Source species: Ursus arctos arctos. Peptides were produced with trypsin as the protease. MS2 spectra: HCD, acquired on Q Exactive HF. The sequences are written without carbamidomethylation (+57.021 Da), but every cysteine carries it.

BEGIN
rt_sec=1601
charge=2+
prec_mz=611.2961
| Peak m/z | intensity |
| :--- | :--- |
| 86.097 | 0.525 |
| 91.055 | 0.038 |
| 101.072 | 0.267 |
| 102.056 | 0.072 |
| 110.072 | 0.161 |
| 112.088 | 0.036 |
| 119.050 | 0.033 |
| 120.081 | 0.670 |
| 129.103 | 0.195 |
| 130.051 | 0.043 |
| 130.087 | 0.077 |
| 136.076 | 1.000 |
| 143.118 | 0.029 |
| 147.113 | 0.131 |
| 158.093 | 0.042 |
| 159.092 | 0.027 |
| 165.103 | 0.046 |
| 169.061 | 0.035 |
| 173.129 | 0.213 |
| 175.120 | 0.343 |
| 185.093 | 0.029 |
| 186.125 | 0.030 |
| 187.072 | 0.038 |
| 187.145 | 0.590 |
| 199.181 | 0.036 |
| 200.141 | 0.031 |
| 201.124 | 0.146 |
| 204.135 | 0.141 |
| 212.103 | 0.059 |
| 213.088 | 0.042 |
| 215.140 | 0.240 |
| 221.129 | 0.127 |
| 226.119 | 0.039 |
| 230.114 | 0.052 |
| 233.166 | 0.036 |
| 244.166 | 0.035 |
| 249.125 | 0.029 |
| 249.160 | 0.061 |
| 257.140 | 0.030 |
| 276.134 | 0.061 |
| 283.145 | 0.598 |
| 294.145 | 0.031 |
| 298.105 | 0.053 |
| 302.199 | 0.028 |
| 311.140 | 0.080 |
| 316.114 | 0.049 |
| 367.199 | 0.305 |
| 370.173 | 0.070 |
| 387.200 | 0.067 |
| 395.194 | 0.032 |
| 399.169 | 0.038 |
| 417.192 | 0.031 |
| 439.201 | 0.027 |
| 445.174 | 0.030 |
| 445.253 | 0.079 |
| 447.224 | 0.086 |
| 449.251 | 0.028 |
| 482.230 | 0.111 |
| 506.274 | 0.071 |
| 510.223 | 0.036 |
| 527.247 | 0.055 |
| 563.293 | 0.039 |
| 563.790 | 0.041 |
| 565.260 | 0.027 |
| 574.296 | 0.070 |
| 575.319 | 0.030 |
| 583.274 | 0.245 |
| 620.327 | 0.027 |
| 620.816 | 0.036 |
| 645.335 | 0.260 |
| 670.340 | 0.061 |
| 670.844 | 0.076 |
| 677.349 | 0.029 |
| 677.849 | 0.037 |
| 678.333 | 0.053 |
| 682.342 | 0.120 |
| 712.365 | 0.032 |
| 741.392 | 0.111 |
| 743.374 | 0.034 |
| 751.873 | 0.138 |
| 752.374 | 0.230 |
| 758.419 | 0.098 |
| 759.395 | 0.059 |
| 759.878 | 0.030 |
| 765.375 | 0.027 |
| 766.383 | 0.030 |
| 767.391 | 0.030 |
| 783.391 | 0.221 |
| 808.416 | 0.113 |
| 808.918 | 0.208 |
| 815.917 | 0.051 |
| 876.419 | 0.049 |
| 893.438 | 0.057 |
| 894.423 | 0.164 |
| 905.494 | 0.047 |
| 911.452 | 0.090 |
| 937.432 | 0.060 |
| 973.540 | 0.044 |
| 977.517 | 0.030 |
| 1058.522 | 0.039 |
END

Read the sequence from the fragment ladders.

The precursor has m/z 611.2961 and charge 2+, which gives a neutral mass of 1220.578 Da.

The y series goes from the C-terminus, and its starting value is water plus a proton (19.018):
y1 147.113: +128.095 = K
y2 204.135: +57.022 = G
y3 367.199: +163.064 = Y
y4 482.230: +115.031 = D
y5 583.274: +101.044 = T
y6 682.342: +99.068 = V
y7 783.391: +101.049 = T
y8 911.452: +128.061 = Q
y9 1058.522: +147.070 = F
Intact peptide (MH+) less the final y ion: 163.06 = Y

Beginning at a proton (1.007), read the b ions from the N-terminus:
b2 311.140: +310.133 = a gap that could be F + Y
b3 439.201: +128.061 = Q

For the matched peptide, YFQTVTDYGK, the calculated mass is 1220.571 Da.

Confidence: 0.99
Fragment assignments: immonium Q at 101.072 | immonium F at 120.081 | y1-H2O at 129.103 | y1-NH3 at 130.087 | immonium Y at 136.076 | y1 at 147.113 | y2-H2O at 186.125 | y2 at 204.135 | a2 at 283.145 | b2 at 311.140 | y3 at 367.199 | b3 at 439.201 | y8-H2O^2+ at 447.224 | y4 at 482.230 | y5-H2O at 565.260 | y5 at 583.274 | y6 at 682.342 | y7-H2O at 765.375 | y7 at 783.391 | y8-H2O at 893.438 | y8-NH3 at 894.423 | y8 at 911.452 | y9 at 1058.522